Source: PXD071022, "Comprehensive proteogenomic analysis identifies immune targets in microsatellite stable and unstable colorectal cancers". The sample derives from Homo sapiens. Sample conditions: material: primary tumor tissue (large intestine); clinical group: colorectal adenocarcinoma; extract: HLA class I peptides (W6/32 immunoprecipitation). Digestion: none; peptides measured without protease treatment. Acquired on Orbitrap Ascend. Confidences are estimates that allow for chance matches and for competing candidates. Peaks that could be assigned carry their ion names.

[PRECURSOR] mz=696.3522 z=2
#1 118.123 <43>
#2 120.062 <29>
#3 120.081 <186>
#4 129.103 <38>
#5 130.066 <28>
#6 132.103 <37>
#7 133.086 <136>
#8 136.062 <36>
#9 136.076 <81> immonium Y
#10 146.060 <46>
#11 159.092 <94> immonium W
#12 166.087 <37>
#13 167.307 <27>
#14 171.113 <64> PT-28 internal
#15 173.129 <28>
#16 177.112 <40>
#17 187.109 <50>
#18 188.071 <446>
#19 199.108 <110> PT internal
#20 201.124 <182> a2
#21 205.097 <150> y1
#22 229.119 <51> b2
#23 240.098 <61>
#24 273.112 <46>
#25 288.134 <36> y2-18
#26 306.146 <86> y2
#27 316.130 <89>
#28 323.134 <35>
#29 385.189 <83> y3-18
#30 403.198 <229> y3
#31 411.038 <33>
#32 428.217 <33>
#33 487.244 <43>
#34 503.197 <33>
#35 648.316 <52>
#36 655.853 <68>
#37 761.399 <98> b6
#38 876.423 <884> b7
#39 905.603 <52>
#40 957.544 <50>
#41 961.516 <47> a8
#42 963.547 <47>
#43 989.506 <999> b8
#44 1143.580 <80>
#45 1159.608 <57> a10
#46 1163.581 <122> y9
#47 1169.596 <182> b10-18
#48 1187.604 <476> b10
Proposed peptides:
  DLNYRVDLPTW, probability 0.99
Elemental formula: C64H94N16O19
Error: +1.2 ppm
Matched intensity: 68%
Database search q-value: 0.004
Precursor neutral mass: 1390.690 Da